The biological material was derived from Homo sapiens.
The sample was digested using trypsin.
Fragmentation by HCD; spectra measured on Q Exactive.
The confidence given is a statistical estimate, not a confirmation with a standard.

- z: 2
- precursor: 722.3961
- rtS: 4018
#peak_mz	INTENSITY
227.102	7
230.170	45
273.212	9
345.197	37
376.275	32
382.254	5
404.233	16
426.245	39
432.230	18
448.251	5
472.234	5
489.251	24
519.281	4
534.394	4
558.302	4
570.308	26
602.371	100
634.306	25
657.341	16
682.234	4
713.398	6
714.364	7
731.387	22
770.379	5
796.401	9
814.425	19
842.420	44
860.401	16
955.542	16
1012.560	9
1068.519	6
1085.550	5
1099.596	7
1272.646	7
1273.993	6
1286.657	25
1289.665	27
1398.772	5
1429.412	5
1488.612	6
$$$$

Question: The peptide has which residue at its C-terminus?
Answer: Lysine, i.e. K.

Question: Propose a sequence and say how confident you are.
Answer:
1) (+229.16)-DSGPAGQPEK(+229.16)	very high, 99%

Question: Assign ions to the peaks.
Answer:
602.371 y3+
230.170 whole tag
842.420 b7+
345.197 b1+
376.275 y1+
489.251 b3+
814.425 a7+
432.230 b2+
404.233 a2+
955.542 y7+
657.341 b5+
1012.560 y8+
714.364 b6+
227.102 internal PE
1099.596 y9+
713.398 p-H2O++
1068.519 b9+

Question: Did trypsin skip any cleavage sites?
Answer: There are none.